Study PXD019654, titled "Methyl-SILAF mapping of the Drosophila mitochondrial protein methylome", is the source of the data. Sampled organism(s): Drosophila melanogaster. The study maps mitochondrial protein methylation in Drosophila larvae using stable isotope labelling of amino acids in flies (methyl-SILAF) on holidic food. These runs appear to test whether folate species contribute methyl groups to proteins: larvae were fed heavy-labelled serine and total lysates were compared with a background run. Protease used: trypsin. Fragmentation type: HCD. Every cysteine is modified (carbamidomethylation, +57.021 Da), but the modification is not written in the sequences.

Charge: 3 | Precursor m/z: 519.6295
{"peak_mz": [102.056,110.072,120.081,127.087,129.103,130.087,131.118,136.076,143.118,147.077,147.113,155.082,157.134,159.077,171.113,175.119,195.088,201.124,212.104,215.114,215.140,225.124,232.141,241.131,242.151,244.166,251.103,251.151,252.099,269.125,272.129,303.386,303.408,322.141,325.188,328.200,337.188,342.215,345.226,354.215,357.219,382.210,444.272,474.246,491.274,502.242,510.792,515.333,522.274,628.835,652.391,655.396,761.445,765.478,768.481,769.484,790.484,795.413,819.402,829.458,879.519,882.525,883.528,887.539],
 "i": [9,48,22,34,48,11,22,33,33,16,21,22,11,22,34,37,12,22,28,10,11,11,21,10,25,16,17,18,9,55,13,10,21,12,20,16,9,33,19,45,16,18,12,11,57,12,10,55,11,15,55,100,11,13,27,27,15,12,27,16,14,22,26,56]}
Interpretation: VALQEEPPFKGITK
Conf.: 0.90
Monoisotopic mass: 1555.8610 Da
Share of listed intensity explained: 20%
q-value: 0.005
Protein match: MICOS complex subunit Mic60 (Mitofilin, P91928)
Protein positions: 114-127
Protein's organism: Drosophila melanogaster
Precursor neutral mass: 1555.867 Da
Order not shown by the fragments: V1-A2, L3-E6, P8-T13
Annotation:
147.11 → y1
790.48 → y7
887.54 → y8
444.27 → y8++
171.11 → b2
129.10 → y1-H2O
130.09 → y1-NH3
201.12 → y4-NH3++
628.84 → y11-NH3++
143.12 → a2
102.06 → Imm-E
120.08 → Imm-F